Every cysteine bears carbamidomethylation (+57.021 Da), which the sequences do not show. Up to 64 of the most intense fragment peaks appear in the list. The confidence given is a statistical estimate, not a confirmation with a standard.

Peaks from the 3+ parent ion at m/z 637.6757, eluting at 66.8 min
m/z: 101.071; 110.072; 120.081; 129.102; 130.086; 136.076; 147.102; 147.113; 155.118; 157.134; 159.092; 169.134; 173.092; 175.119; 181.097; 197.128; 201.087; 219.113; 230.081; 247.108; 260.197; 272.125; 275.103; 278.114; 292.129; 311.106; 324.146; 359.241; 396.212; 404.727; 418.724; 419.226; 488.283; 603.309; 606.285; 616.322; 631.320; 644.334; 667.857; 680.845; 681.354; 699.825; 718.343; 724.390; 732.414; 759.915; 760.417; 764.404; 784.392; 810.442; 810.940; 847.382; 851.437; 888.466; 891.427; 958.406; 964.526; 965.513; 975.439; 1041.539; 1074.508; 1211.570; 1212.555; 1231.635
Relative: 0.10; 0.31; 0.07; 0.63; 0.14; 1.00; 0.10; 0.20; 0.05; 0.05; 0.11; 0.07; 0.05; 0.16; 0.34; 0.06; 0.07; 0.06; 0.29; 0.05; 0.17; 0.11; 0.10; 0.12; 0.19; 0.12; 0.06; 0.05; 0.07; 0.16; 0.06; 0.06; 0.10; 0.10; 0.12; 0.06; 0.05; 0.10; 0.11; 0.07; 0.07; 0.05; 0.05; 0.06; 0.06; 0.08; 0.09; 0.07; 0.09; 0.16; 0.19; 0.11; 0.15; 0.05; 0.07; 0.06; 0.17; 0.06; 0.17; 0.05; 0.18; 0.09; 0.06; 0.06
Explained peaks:
101.071	Q immonium
110.072	H immonium
129.102	y1-H2O
130.086	y1-NH3
136.076	Y immonium
147.113	y1
260.197	y2
275.103	b2-NH3
292.129	b2
667.857	y11++
724.390	y12++
732.414	y6
759.915	y13++
760.417	y13++ 13C
810.442	y14++
810.940	y14++ 13C
1041.539	y9
Candidate: YQTALHRPPDTLEELK [0.90]
Calculated mass: 1909.9898 Da
Mass error: +8.1 ppm
Backbone bonds with an ion: 8 of 15
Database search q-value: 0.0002
Neutral mass: 1910.005 Da
Further peaks fit a co-eluting peptide: KAEALWHVQEDDEALR, charge 3, m/z 637.32; its peaks: y1 175.119, y3 359.241, y4 488.283, y5 603.309, y7 847.382, y8 975.439, y9 1074.508, y10 1211.570

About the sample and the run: The sample is from Chlamydomonas reinhardtii. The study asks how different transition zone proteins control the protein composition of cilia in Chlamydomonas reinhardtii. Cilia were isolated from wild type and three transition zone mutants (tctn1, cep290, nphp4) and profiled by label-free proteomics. Conditions of this sample: strain: 21gr (CC-1690, mt+); genotype: wild type; material: cilia. Protease used: trypsin. Acquisition details: instrument Q Exactive HF, fragmentation HCD.